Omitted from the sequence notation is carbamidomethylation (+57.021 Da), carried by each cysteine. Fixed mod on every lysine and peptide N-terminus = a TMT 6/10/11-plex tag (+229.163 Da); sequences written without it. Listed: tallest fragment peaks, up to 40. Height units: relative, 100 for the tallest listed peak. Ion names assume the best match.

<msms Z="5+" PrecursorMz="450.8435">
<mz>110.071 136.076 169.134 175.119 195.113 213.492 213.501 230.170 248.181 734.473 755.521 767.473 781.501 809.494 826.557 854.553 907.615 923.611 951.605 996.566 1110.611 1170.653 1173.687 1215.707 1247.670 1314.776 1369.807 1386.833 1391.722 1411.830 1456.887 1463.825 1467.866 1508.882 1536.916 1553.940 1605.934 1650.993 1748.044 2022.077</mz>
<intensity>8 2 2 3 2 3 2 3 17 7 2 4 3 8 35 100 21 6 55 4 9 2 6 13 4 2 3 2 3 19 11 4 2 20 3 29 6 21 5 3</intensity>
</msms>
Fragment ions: 110.071 (imm. H); 175.119 (y1); 230.170 (tag ion); 734.473 (y4); 996.566 (y6); 1110.611 (y7); 1247.670 (y8); 1391.722 (y10)
Proposed peptide: LDGSASVGSHNFDTTKR
Estimated probability: 90%
Close rivals: none
PTMs: only the fixed ones | Theoretical neutral mass: 2249.1806 Da | Protein match: Collagen alpha-1(VI) chain (COL6A1, P12109) | Position in protein: 834-850 | Organism: Homo sapiens | Neutral mass: 2249.181 Da | Peptide ends: one end was not made by the enzyme | Residues whose order the peaks leave open: L1-V7, G8-S9, F12-D13, T14-K16

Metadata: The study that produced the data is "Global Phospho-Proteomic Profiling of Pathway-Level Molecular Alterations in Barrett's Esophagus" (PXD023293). Source species: Homo sapiens. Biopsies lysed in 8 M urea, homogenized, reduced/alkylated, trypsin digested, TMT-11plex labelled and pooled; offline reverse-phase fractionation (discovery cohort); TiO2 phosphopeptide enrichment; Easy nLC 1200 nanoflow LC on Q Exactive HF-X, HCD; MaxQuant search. Sample conditions: material: esophageal biopsy; multiplexed: Barrett's esophagus, paired adjacent normal and non-Barrett's control biopsies. Digestion: trypsin. The instrument in this experiment was Q Exactive HF-X. Where isotope peaks gave a fragment's charge, it was converted to its singly charged m/z.